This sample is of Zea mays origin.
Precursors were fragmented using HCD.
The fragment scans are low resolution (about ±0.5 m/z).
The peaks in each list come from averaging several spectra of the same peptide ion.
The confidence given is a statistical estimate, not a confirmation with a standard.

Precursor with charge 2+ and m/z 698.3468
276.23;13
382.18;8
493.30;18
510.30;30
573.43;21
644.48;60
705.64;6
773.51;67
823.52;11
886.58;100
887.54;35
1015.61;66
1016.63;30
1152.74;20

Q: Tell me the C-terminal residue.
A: Arginine, written R.

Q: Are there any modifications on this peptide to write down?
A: No, there is none to report.

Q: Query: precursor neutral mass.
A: 1394.679 Da, calculated as (m/z − 1.00728) × 2.

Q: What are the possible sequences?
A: NEHELEALTPSR 99%

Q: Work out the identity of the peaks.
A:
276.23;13 unassigned
382.18;8 unassigned
493.30;18 b4-17
510.30;30 b4
573.43;21 y5
644.48;60 y6
705.64;6 unassigned
773.51;67 y7
823.52;11 b7
886.58;100 y8
887.54;35 y8 13C
1015.61;66 y9
1016.63;30 y9 13C
1152.74;20 y10